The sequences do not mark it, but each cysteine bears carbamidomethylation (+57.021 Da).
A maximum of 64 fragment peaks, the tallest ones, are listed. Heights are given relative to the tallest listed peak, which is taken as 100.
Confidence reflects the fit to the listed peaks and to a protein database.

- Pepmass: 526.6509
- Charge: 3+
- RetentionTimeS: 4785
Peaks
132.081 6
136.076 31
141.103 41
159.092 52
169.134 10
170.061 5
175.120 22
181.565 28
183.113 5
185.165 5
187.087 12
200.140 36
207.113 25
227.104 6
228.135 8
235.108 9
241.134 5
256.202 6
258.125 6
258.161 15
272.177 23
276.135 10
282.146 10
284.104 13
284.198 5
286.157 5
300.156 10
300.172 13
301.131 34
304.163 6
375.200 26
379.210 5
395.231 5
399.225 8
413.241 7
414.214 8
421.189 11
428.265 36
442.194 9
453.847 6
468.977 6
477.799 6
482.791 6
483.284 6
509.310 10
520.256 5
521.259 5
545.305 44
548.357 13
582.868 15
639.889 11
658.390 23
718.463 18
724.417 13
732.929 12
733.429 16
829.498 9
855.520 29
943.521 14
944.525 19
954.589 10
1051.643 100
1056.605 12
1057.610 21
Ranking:
* IWNIPVHK[+42.0106]FLLR (very high, 99%)
Modified residues: acetylation on K8
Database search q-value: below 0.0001
Source protein: Sterol O-acyltransferase 2 (ARE2, P53629)
Precursor neutral mass: 1576.931 Da
Order taken from the database: F9-L11
Ion assignments: y8+ at 1051.643, imm W at 159.092, y6++ at 428.265, y6+ at 855.520, a2+ at 272.177, y1+ at 175.120, y5+ at 718.463, y11++ M+1 at 733.429, y9++ at 582.868, y11-NH3++ at 724.417, y4+ at 548.357, b2+ at 300.172, y11++ at 732.929, y10++ at 639.889, y7+ at 954.589, b3+ at 414.214, y7++ at 477.799

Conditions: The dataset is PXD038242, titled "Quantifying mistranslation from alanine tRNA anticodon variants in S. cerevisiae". The biological material was derived from Saccharomyces cerevisiae. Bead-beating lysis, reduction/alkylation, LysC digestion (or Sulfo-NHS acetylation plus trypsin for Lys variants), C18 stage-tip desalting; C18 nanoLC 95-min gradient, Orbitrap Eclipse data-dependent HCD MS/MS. Sample conditions: material: cells; medium: medium lacking leucine and uracil. Cleaved with trypsin. The mass spectrometer used was Orbitrap Eclipse, with HCD as the fragmentation method.